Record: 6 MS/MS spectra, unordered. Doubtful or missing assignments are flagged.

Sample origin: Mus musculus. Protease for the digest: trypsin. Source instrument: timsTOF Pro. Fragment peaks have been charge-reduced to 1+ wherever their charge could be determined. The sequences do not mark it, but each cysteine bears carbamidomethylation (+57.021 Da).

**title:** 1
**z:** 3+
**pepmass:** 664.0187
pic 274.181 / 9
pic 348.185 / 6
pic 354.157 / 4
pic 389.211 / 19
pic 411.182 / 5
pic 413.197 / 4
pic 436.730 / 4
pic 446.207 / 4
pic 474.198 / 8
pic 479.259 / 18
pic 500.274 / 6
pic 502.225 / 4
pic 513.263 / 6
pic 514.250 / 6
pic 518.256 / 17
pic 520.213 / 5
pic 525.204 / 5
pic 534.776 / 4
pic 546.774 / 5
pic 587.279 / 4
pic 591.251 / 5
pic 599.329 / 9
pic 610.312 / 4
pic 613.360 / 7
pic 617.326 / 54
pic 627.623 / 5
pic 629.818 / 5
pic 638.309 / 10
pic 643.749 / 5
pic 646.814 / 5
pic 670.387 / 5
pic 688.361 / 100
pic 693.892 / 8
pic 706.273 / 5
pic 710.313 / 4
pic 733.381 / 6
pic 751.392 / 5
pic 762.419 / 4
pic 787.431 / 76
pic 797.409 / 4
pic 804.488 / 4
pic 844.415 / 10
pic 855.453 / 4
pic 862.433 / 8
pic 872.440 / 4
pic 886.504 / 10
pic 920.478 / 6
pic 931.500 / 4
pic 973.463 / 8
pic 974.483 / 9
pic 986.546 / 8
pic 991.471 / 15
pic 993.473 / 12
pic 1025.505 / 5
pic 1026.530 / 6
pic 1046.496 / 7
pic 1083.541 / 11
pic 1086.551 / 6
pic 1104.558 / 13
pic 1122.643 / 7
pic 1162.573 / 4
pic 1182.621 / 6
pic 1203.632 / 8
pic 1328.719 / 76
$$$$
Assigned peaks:
389.211: y3
518.256: y4
617.326: y5
688.361: y6
787.431: y7
886.504: y8
733.381: b6
862.433: b7
991.471: b8
1104.558: b9
1203.632: b10
474.198: b4-H2O
587.279: b5-H2O
844.415: b7-H2O
973.463: b8-H2O
1086.551: b9-H2O
500.274: internal LKEE
Top candidate: ESQFLKEELVVAVEDVR
Certainty: almost certain, 99%
Mods: none
Molecular formula: C88H144N22O30
Theoretical neutral mass: 1989.0419 Da
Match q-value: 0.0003

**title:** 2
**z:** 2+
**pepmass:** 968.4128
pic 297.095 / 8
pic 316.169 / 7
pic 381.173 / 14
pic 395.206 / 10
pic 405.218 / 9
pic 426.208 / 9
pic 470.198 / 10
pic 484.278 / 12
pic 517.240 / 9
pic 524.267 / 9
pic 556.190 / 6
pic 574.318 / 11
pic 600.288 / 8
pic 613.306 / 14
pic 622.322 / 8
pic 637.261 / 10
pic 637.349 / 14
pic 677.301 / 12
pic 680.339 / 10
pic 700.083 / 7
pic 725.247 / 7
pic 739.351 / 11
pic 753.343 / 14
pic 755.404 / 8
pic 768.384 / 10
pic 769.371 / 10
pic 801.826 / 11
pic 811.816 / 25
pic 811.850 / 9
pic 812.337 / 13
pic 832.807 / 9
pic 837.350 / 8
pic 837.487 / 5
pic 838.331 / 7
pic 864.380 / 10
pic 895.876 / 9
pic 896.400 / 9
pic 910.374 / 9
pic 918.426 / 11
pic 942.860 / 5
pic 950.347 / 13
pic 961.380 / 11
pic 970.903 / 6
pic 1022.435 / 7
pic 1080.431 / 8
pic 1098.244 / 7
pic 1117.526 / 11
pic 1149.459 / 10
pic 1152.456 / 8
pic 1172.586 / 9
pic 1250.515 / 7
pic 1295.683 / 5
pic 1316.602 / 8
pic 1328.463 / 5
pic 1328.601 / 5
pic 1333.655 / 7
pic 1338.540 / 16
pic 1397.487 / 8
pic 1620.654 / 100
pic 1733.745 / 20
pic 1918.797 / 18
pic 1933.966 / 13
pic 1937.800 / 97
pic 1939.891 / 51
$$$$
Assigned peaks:
677.301: y5
837.350: y6
1620.654: y13
1733.745: y14
316.169: b3
801.826: y13-H2O++
395.206: b4-H2O
896.400: b8-H2O
Top candidate: AMLPGEWENACNEMQR
Certainty: highly likely, 90%
Mods: only the fixed ones
Molecular formula: C79H122N24O27S3
Theoretical neutral mass: 1934.8073 Da
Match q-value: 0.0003

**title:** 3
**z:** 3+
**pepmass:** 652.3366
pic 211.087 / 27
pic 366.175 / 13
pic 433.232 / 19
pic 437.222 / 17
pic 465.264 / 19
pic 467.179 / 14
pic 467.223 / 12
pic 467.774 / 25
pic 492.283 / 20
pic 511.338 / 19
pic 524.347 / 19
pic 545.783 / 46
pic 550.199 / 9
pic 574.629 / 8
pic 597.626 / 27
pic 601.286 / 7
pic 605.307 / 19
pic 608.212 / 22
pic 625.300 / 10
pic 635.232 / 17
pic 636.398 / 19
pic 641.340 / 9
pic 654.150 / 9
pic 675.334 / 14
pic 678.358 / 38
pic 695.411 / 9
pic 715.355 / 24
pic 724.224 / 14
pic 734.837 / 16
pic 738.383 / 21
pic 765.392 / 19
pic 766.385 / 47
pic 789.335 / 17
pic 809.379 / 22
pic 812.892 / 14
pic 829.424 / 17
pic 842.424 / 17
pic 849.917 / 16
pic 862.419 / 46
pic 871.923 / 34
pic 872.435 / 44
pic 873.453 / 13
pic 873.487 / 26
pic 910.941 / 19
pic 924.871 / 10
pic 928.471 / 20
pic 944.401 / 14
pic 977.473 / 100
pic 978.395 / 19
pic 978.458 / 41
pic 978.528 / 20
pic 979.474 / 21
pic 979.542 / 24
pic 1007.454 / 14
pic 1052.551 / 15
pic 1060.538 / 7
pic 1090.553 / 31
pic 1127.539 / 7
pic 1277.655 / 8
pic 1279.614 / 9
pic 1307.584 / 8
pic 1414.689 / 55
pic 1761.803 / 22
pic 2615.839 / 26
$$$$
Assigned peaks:
678.358: y5
765.392: y6
977.473: y8
1090.553: y9
545.783: y9++
871.923: y14++
928.471: y15++
433.232: b7++
978.528: b8
1277.655: b11
862.419: y7-H2O
812.892: y13-NH3++
366.175: internal DIH
467.223: internal TDIH
Top candidate: VITDIHWLPDSFEINR
Certainty: highly likely, 90%
Mods: none
Molecular formula: C90H135N23O26
Theoretical neutral mass: 1953.9949 Da
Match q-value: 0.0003

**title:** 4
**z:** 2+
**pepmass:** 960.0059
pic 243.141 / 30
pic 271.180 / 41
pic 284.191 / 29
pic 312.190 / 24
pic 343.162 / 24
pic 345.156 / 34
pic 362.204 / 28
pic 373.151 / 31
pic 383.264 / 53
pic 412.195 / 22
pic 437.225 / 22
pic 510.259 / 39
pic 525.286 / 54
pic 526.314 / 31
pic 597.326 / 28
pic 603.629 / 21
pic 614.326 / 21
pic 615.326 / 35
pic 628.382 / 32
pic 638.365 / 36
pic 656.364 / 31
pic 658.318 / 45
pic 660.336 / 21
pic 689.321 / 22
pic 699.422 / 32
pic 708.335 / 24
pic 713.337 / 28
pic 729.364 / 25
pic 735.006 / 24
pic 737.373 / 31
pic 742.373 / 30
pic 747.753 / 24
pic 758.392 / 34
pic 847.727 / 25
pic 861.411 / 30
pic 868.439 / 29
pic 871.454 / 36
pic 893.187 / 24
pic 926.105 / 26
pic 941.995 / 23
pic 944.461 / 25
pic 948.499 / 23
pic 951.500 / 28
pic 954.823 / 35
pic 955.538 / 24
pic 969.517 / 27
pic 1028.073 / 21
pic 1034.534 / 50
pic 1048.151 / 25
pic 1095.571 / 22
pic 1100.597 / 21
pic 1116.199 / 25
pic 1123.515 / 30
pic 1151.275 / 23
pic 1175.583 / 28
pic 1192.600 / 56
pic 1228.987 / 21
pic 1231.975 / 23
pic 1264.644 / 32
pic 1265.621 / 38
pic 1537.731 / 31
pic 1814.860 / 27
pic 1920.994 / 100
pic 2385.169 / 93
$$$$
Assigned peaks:
510.259: y4
871.454: y7
1034.534: y8
1192.600: y10
383.264: b4
656.364: b6
1175.583: y10-NH3
638.365: b6-H2O
628.382: a6
951.500: p-NH3++
Top candidate: VGLISWAGTYLTFEAYK
Certainty: highly likely, 90%
Mods: none
Molecular formula: C93H135N19O25
Theoretical neutral mass: 1917.9877 Da
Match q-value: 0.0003

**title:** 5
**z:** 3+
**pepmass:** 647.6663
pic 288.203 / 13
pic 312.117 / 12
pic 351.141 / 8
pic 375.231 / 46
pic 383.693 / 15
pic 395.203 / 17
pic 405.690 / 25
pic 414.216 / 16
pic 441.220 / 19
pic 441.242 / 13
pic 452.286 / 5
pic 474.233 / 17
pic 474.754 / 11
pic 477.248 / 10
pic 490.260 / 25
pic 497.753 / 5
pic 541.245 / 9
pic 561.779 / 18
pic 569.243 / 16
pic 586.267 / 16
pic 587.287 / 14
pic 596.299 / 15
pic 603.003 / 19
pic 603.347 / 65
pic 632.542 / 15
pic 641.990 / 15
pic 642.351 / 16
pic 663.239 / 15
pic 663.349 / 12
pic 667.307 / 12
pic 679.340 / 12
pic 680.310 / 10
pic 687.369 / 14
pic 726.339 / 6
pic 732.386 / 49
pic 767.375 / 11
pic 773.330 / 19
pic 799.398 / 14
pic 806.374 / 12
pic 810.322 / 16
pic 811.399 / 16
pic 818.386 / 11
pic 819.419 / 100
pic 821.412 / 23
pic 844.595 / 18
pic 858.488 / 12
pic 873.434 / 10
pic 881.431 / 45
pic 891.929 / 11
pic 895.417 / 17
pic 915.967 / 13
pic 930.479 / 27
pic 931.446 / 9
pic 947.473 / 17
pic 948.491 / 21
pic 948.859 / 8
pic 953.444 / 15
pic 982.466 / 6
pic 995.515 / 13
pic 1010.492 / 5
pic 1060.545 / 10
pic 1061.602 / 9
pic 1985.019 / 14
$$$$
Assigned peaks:
288.203: y2
375.231: y3
490.260: y4
603.347: y5
732.386: y6
819.419: y7
947.473: y8
1060.545: y9
569.243: b5
881.431: b8
441.220: b8++
497.753: b9++
561.779: b10++
596.299: b11-H2O++
818.386: b15-H2O++
641.990: p-NH3+++
441.242: internal QALQ
Top candidate: MAQHTIQALQSELDSLR
Certainty: almost certain, 99%
Mods: none
Molecular formula: C81H137N25O28S
Theoretical neutral mass: 1939.9786 Da
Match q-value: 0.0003

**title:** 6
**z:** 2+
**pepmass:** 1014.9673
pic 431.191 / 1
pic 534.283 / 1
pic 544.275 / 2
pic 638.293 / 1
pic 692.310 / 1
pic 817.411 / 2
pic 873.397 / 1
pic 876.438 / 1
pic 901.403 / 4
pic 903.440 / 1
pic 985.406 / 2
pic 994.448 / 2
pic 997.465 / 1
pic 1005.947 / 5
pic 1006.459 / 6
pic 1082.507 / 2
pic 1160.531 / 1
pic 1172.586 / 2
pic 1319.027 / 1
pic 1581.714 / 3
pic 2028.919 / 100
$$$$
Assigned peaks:
692.310: y5
1160.531: y9
431.191: b4-H2O
544.275: b5-H2O
1005.947: p-H2O++
1006.459: p-NH3++
2028.919: p
Top candidate: EVGYIFCDQPKDIECR
Certainty: about even, 60%